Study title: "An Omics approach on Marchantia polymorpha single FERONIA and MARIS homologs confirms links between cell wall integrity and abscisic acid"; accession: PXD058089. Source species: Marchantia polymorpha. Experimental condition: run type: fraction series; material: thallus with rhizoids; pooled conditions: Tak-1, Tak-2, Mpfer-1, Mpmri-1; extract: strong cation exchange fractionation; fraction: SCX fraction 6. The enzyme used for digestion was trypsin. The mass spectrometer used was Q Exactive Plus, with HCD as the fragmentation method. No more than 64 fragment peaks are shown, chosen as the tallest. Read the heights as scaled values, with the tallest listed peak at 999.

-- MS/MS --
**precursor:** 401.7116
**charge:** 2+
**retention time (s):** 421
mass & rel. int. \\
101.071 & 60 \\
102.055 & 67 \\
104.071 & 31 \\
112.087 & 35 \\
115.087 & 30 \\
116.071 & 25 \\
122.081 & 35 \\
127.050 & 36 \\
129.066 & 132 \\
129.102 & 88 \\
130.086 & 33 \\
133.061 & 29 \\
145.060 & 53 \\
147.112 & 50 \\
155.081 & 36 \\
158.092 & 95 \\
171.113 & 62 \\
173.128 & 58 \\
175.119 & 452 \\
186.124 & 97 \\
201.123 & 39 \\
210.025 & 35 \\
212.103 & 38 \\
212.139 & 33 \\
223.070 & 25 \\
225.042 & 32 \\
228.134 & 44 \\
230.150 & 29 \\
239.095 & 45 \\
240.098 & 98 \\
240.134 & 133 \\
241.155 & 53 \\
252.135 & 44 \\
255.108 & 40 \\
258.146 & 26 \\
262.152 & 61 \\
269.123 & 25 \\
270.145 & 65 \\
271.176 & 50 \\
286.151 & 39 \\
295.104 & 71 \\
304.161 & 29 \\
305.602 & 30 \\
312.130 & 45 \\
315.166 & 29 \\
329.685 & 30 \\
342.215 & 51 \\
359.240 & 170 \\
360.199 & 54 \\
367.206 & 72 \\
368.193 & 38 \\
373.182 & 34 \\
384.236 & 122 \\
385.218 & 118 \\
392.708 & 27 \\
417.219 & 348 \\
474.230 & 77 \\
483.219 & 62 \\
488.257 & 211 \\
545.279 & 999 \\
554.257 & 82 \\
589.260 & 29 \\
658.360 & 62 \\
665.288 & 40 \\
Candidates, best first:
- GSIGAGGGAR	confident, 99%
PTMs: none | Monoisotopic mass: 801.4093 Da | Protein match: RRM domain-containing protein (AXG93_4804s1170, A0A176VNY6) | Protein positions: 202-211 | Species: Marchantia polymorpha | Neutral mass: 801.409 Da
Fragment matches:
y7	545.28
y1	175.12
y5	417.22
y6	488.26
b3-H2O	240.13
int. GA	129.07
y1-NH3	158.09
int. IG	171.11
y8	658.36
int. GA-CO	101.07
int. SI-CO	173.13
y4	360.20
b2	145.06
y3-NH3	286.15
int. SI	201.12
b5-H2O	368.19
b2-H2O	127.05
immonium R-NH3	112.09
y8 2+	329.69
b4	315.17
a3	230.15
prec-H2O 2+	392.71
b3	258.15